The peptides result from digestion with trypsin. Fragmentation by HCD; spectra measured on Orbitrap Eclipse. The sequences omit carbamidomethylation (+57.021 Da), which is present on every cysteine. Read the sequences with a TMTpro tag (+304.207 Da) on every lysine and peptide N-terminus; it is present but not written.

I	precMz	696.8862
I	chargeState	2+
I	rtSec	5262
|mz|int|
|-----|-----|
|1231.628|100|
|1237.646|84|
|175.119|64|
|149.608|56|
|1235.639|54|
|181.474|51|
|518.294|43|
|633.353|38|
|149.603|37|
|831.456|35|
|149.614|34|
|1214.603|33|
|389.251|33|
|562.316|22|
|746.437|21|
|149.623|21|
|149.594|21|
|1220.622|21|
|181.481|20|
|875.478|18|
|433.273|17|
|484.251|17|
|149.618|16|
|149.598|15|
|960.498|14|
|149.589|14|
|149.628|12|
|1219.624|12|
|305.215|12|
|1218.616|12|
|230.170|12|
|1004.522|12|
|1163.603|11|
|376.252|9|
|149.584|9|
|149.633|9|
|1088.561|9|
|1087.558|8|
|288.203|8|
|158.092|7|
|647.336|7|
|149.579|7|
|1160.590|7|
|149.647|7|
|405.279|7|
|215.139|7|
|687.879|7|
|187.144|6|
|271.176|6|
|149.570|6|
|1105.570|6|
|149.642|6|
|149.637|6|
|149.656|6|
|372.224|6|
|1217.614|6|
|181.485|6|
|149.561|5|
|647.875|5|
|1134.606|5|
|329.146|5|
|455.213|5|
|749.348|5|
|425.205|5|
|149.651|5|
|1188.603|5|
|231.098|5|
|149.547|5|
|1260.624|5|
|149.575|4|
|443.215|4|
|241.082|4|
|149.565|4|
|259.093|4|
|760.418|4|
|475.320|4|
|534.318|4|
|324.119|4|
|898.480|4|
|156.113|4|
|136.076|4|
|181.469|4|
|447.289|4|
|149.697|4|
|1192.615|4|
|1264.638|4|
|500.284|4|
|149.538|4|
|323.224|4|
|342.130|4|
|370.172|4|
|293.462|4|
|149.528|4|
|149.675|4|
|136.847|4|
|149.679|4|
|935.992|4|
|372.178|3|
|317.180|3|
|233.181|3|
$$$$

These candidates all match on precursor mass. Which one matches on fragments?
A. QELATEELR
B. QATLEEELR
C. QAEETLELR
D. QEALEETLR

D, peptide QEALEETLR.

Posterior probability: 99%
Labelled peaks:
158.092: y1-NH3
175.119: y1
271.176: y2-NH3
288.203: y2
305.215: intact tag
372.178: int LEE
372.224: y3-NH3
389.251: y3
405.279: a1
433.273: b1
443.215: int EALE
500.284: y4-H2O
518.294: y4
534.318: a2
562.316: b2
633.353: b3
647.336: y5
687.879: precursor-H2O++
746.437: b4
760.418: y6
831.456: y7
875.478: b5
960.498: y8
1004.522: b6
1087.558: b7-H2O
1088.561: b7-H2O 13C
1105.570: b7